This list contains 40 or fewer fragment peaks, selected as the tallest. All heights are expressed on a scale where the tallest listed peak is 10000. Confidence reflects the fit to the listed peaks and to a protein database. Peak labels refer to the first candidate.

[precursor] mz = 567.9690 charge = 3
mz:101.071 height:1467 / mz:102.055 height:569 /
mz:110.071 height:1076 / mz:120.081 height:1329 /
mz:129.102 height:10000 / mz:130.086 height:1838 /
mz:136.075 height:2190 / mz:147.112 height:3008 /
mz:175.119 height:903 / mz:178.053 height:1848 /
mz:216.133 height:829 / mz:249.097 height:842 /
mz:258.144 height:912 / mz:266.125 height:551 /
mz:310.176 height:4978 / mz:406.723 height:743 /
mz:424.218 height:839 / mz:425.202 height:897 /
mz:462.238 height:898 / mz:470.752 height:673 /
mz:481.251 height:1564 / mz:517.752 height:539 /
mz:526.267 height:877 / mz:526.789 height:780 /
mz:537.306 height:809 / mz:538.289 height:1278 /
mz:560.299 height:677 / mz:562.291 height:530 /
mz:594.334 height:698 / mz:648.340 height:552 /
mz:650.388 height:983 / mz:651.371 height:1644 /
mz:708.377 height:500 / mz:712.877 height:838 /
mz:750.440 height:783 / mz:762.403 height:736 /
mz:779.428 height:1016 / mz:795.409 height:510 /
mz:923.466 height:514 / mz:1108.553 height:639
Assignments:
147.112  y1 +K
310.176  y2 +Y
425.202  y3 +N[+0.9840]
538.289  y4 +L
651.371  y5 +L
779.428  y6 +Q
1108.553  y10
216.133  b2 +SK
481.251  b4 +QH
594.334  b5 +L
708.377  b7 +GG
795.409  b8 +S
923.466  b9 +Q
462.238  b9²⁺
526.267  b10²⁺ +Q
129.102  y1-H2O
130.086  y1-NH3
762.403  y6-NH3
517.752  b10-NH3²⁺
562.291  precursor-NH3³⁺
266.125  int QH
101.071  imm(Q)
110.071  imm(H)
136.075  imm(Y)
Top candidate: SKQHLGGSQQLLN[+0.9840]YK
Estimated probability: 0.99
Modified residues: deamidation on N13
Elemental formula: C74H120N22O24
Precursor error: +0.3 ppm
Explained intensity: 73%
Bond coverage: 11 of 14
Source protein: Semenogelin-2 (SEMG2, Q02383)
Location: 96-110
Taxon: Homo sapiens
Precursor neutral mass: 1700.885 Da
Residues whose order the peaks leave open: S1-K2, Q3-H4

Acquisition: The sample was taken from Homo sapiens. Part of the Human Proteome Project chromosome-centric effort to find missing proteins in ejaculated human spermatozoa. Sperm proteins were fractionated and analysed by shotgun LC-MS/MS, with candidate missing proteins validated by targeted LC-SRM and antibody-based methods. Digestion protease: trypsin. Precursors were fragmented using HCD.